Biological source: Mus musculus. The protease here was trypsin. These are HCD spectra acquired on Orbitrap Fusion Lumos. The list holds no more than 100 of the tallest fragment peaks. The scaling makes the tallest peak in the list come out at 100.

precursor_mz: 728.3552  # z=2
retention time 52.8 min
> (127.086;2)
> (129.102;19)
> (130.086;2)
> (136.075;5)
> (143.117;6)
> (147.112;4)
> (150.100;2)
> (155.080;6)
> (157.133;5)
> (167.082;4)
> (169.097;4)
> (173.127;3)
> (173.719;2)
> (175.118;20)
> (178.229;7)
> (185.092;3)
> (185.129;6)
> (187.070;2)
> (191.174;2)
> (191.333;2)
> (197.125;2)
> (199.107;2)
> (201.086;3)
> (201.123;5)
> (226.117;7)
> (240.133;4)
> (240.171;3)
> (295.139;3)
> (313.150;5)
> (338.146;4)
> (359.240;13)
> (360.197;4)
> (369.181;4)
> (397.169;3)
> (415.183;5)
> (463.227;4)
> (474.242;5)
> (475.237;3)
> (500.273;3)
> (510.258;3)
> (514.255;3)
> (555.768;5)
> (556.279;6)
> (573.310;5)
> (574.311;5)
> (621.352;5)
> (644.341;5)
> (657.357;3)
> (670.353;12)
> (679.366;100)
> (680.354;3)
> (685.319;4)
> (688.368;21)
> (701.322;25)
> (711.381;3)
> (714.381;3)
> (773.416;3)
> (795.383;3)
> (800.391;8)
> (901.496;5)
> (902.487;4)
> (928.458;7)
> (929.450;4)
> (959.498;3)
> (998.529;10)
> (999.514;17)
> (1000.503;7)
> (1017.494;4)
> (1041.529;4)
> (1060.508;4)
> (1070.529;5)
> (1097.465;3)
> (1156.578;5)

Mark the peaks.
701.322: y6
175.118: y1
800.391: y7
928.458: y8
1156.578: y10
415.183: b4
1041.529: y9
360.197: y3
510.258: b5-H2O
397.169: b4-H2O
187.070: b2

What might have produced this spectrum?
EGLDLQVPEDANR [confident, 99%]

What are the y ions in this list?
y1, y3, y6, y7, y8, y9 and y10.